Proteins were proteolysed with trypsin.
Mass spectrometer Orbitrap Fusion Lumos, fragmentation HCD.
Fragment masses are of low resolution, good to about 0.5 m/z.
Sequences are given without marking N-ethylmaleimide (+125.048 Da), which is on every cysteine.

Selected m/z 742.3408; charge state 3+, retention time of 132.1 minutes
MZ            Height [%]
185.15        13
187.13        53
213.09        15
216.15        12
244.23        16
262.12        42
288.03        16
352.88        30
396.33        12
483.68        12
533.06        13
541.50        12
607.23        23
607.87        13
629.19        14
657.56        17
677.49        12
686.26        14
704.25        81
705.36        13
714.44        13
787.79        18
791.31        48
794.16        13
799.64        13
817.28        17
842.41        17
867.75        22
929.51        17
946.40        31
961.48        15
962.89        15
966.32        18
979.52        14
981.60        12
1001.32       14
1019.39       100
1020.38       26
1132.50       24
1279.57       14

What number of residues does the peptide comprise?
18 residues.

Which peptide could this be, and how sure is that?
* TLFDQVLEFLCSPDDDSR | 99%

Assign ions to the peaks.
  187.13 a2
  262.12 y2
  352.88 y6++ or b6++
  396.33 y7++
  607.23 y5
  686.26 y6-H2O or b6-H2O
  704.25 y6
  705.36 y6 iso1
  791.31 y7
  817.28 b7
  867.75 b14++
  929.51 b8-NH3
  946.40 b8
  1001.32 y8-H2O
  1019.39 y8
  1020.38 y8 iso1
  1132.50 y9
  1279.57 y10